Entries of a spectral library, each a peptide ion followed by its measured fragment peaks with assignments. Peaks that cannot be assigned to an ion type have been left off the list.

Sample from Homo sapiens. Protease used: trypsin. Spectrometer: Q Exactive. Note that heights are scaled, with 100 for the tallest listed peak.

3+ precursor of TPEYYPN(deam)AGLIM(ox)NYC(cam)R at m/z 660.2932
m/z = 101.072 rel = 6 label = internal AG-CO
m/z = 102.056 rel = 14 label = imm(E)
m/z = 112.087 rel = 5 label = imm(R-NH3)
m/z = 129.066 rel = 4 label = internal AG
m/z = 136.076 rel = 47 label = imm(Y)
m/z = 171.113 rel = 16 label = a2
m/z = 175.119 rel = 70 label = y1
m/z = 199.108 rel = 22 label = b2
m/z = 213.087 rel = 22 label = internal PN(deam)
m/z = 227.103 rel = 19 label = internal PE
m/z = 262.086 rel = 6 label = internal M(ox)N
m/z = 284.126 rel = 11 label = internal PN(deam)A
m/z = 293.113 rel = 6 label = internal EY
m/z = 310.139 rel = 5 label = b3-H2O
m/z = 318.122 rel = 10 label = y2-NH3
m/z = 328.149 rel = 20 label = b3
m/z = 335.149 rel = 27 label = y2
m/z = 341.146 rel = 13 label = internal PN(deam)AG
m/z = 380.154 rel = 5 label = y5++
m/z = 390.165 rel = 21 label = internal PEY
m/z = 428.179 rel = 5 label = y6-NH3++
m/z = 436.692 rel = 16 label = y6++
m/z = 454.232 rel = 13 label = internal PN(deam)AGL
m/z = 456.176 rel = 6 label = internal EYY
m/z = 463.219 rel = 5 label = a4
m/z = 491.214 rel = 18 label = b4
m/z = 498.214 rel = 28 label = y3
m/z = 553.229 rel = 11 label = internal PEYY
m/z = 595.233 rel = 11 label = y4-NH3
m/z = 612.255 rel = 83 label = y4
m/z = 626.278 rel = 22 label = a5
m/z = 636.263 rel = 25 label = b5-H2O
m/z = 654.276 rel = 53 label = b5
m/z = 695.292 rel = 90 label = y5-CH4SO
m/z = 742.263 rel = 4 label = y5-NH3
m/z = 759.290 rel = 100 label = y5
m/z = 808.380 rel = 44 label = y6-CH4SO
m/z = 866.362 rel = 17 label = b7
m/z = 872.375 rel = 55 label = y6
m/z = 937.393 rel = 5 label = b8
m/z = 976.398 rel = 16 label = b9-H2O
m/z = 985.455 rel = 5 label = y7
m/z = 994.416 rel = 39 label = b9
m/z = 1042.474 rel = 11 label = y8
m/z = 1089.500 rel = 6 label = b10-H2O
m/z = 1107.496 rel = 25 label = b10
P(correct): 0.98